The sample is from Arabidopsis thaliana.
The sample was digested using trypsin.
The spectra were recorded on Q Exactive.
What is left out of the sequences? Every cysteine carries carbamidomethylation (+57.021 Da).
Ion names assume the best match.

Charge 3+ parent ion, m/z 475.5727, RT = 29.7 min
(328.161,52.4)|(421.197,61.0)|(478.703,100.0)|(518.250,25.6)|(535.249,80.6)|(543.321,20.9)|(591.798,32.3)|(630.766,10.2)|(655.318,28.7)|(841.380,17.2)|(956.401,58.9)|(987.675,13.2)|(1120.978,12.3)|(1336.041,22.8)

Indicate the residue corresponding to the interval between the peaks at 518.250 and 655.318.
Gap 137.068: histidine (H), residue mass 137.059.

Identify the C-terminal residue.
That is arginine (R).

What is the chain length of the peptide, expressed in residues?
The peptide has 12 residues.

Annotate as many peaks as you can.
328.161 is y5++, 421.197 is y7++, 478.703 is y8++, 518.250 is y4, 535.249 is y9++, 591.798 is y10++, 655.318 is y5, 841.380 is y7, 956.401 is y8

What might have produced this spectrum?
- EILLDGEHDIDR: 0.99

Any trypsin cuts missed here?
None.